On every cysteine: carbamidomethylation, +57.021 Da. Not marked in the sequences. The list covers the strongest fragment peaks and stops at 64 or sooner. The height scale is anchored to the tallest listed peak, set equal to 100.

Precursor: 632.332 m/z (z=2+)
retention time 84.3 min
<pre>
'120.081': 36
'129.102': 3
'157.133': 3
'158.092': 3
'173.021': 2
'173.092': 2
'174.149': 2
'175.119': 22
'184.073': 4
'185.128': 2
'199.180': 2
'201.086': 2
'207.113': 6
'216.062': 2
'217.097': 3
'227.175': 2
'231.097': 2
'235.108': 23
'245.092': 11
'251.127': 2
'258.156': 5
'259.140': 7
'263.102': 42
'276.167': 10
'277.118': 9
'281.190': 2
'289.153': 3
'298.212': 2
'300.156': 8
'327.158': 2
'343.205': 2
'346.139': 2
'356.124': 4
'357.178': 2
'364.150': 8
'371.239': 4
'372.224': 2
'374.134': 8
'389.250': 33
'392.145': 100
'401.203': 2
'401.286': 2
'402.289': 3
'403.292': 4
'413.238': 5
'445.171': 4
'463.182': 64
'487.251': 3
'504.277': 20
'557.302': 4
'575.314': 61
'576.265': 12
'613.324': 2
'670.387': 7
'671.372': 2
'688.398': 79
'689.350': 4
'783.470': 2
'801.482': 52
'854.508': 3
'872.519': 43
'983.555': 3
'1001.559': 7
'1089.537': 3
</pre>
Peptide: [+42.0106]-SFDALLADLTR - high
Chemical formula: C56H90N14O19
Calculated mass: 1262.6507 Da
Matched intensity: 90%
Bond coverage: 9 of 10
From protein: Neuronal migration protein doublecortin (DCX, O43602)
Position in protein: 79-89
Species: Homo sapiens
Order not fixed by the main ion series: S1-F2
Peak identities:
| m/z | ion |
|---|---|
| 175.119 | y1+ |
| 276.167 | y2+ |
| 389.250 | y3+ |
| 504.277 | y4+ |
| 575.314 | y5+ |
| 688.398 | y6+ |
| 801.482 | y7+ |
| 872.519 | y8+ |
| 277.118 | b2+ |
| 392.145 | b3+ |
| 463.182 | b4+ |
| 576.265 | b5+ |
| 689.350 | b6+ |
| 1089.537 | b10+ |
| 158.092 | y1-NH3+ |
| 258.156 | y2-H2O+ |
| 259.140 | y2-NH3+ |
| 371.239 | y3-H2O+ |
| 372.224 | y3-NH3+ |
| 487.251 | y4-NH3+ |
| 557.302 | y5-H2O+ |
| 670.387 | y6-H2O+ |
| 671.372 | y6-NH3+ |
| 783.470 | y7-H2O+ |
| 854.508 | y8-H2O+ |
| 374.134 | b3-H2O+ |
| 445.171 | b4-H2O+ |
| 364.150 | a3+ |
| 157.133 | int(AL-CO) |
| 185.128 | int(AL) |
| 199.180 | int(LL-CO) |
| 227.175 | int(LL) |
| 235.108 | int(FD-CO) |
| 263.102 | int(FD) |
| 298.212 | int(ALL) |
| 300.156 | int(DAL) |
| 401.203 | int(ADLT) |
| 413.238 | int(DALL) |
| 120.081 | imm. F |

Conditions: Sample origin: Homo sapiens. Sample details: clinical group: histologically normal; time: adult; material: frontal cortex; extract: basic reversed-phase peptide fractionation; method: basic reversed-phase fractionation, LTQ Orbitrap Elite; fraction: 09. Protease for the digest: trypsin. These are HCD spectra.